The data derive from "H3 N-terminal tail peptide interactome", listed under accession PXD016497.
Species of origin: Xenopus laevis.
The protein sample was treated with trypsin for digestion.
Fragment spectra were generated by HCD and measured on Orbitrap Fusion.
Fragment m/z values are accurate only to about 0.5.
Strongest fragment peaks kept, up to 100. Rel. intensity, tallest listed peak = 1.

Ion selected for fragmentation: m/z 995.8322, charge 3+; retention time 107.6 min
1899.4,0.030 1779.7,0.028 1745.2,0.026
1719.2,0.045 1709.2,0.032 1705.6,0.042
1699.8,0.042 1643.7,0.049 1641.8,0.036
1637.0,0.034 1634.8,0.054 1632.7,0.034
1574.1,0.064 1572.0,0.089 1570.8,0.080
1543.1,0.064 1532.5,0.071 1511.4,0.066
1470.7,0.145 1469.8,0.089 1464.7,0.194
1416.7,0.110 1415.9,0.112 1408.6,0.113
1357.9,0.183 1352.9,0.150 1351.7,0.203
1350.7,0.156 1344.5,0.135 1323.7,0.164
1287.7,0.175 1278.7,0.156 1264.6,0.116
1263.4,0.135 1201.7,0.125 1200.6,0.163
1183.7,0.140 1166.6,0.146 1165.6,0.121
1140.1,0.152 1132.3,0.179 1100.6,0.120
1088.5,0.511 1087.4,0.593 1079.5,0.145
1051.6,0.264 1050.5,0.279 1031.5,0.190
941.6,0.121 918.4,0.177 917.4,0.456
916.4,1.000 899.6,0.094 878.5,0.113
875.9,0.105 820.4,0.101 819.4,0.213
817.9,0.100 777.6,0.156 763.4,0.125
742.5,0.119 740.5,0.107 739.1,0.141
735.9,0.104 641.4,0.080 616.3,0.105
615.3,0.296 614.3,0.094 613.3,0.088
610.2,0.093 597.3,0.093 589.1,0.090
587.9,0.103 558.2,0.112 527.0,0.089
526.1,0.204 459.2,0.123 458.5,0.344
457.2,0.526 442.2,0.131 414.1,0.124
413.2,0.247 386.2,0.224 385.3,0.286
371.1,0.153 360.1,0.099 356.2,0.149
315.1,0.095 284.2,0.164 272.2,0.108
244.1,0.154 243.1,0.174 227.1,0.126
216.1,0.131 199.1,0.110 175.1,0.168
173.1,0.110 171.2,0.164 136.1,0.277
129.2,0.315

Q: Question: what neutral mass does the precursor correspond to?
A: Multiplying (m/z − 1.00728) by 3 gives a neutral mass of 2984.475 Da.

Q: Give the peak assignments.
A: 175.1 -> y1, 360.1 -> y3, 457.2 -> y4, 558.2 -> y5, 615.3 -> y6, 819.4 -> y8, 916.4 -> y9, 458.5 -> y9++, 1087.4 -> y11, 1200.6 -> y12, 1287.7 -> y13, 1344.5 -> y14, 1351.7 -> y25++, 1408.6 -> y26++, 1464.7 -> y27++, 171.2 -> b2, 284.2 -> b3, 413.2 -> b4, 1469.8 -> b12, 735.9 -> b12++, 1570.8 -> b13, 1641.8 -> b14, 597.3 -> y6-H2O, 1166.6 -> a10, 136.1 -> imm(Y), 616.3 -> y6 isotope, 820.4 -> y8 isotope, 917.4 -> y9 isotope, 1088.5 -> y11 isotope, 1201.7 -> y12 isotope

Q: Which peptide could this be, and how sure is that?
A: GLLEFLDRYSQFTAGSLGNPGFGTPANR
Est. probability: 99%

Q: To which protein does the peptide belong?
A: Nuclear pore complex protein Nup155 (nup155.L, Q7ZWL0), residues 710 to 737.

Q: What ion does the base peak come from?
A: Ion y9 is the peak at m/z 916.4: the last 9 residues (PGFGTPANR), charge 1+.

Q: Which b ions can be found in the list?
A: b2, b3, b4, b12, b13 and b14.